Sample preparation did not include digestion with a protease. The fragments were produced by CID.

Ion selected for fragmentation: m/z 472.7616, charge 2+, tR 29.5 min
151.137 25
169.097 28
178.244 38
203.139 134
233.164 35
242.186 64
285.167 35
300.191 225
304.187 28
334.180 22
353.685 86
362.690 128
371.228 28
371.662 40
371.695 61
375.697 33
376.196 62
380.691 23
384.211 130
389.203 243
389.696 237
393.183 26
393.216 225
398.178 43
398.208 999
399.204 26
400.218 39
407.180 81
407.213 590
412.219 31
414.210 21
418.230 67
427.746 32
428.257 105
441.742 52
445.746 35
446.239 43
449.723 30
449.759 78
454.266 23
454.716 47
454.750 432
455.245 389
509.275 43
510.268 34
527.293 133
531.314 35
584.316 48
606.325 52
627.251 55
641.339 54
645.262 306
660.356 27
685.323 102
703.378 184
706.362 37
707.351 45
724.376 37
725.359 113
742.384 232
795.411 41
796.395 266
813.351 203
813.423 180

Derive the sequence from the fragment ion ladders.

From precursor m/z 472.7616 and charge 2+, the neutral mass comes to 943.509 Da.

y ladder from the C-terminus, baseline water + proton = 19.018:
y2 203.139: +184.121 = a gap that fits A + L/I (order open)
y3 304.187: +101.048 = T
y(n) 418.230: +114.043 = a gap consistent with N, or G + G
y(n) 531.314: +113.084 = L/I
y(n) 660.356: +129.042 = E
Subtracting the last y ion from MH+: 284.16 = a gap that fits Q + R (order open)

b series | from N-terminus | start H+ (1.007):
b2 285.167: +284.160 = a gap that fits Q + R (order open)
b3 414.210: +129.043 = E
b4 527.293: +113.083 = L/I
b5 584.316: +57.023 = G
b6 641.339: +57.023 = G
b7 742.384: +101.045 = T
b8 813.423: +71.039 = A
Remaining mass between the last b ion and MH+ - H2O: 113.08 = L/I

The steps fix <gap 284.160>ELGGTAL, where a mass stands for residues that they leave open. L is written for L/I.

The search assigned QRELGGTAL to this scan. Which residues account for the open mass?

QR weighs 284.160, for the gap of 284.160.
Whole peptide: calculated 943.509 Da, measured 943.509.

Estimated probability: 99%
Explained peaks: 398.208 b8-H2O++ | 407.213 b8++ | 796.395 b8-NH3 | 742.384 b7 | 813.423 b8 | 203.139 y2 | 527.293 b4 | 362.690 b7-H2O++ | 725.359 b7-NH3 | 418.230 y5 | 371.695 b7++ | 641.339 b6 | 584.316 b5 | 795.411 b8-H2O | 400.218 y5-H2O | 724.376 b7-H2O | 531.314 y6 | 285.167 b2 | 510.268 b4-NH3 | 304.187 y3 | 660.356 y7 | 414.210 b3
Probable second peptide in the scan: KLPPPPPQA [z=2] - 242.186 b2 | 412.219 y4 | 509.275 y5 | 606.325 y6 | 703.378 y7